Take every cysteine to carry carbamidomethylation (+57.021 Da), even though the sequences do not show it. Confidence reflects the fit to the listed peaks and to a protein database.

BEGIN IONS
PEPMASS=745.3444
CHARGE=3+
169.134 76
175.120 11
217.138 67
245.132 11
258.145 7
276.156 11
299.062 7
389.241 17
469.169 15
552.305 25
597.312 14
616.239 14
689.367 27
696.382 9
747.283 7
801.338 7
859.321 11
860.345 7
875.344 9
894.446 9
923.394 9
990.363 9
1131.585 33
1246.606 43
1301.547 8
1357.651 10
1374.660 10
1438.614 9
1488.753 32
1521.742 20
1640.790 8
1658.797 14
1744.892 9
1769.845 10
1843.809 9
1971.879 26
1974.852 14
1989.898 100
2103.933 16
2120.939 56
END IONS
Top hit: IMSDEHFQN[Deamidated]GGTNIHYLEK
Reliability: near certain
Precursor error: +0.2 ppm
Share of listed intensity explained: 66%
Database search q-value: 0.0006
Neutral mass: 2233.011 Da
Ions assigned:
ion	m/z
a2	217.138
b2	245.132
y2-H2O	258.145
y2	276.156
y3	389.241
int SDEH	469.169
y4	552.305
y5	689.367
b16 2+	923.394
y10	1131.585
y11	1246.606
y12-NH3	1357.651
y12	1374.660
y13	1521.742
y14-H2O	1640.790
y14	1658.797
y15-H2O	1769.845
y17-H2O	1971.879
y17	1989.898
y18-NH3	2103.933
y18	2120.939

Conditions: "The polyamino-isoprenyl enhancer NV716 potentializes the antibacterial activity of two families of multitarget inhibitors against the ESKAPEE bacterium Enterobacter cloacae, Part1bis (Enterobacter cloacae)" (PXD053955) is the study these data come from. The sample derives from Enterobacter cloacae. Conditions of this sample: strain: ATCC 23355; material: cell lysate; extract: streptavidin enrichment of click-labelled proteins. Cleavage enzyme: trypsin. Instrument for these spectra: Q Exactive Plus. Charge deconvolution was applied to those fragments whose charge was readable.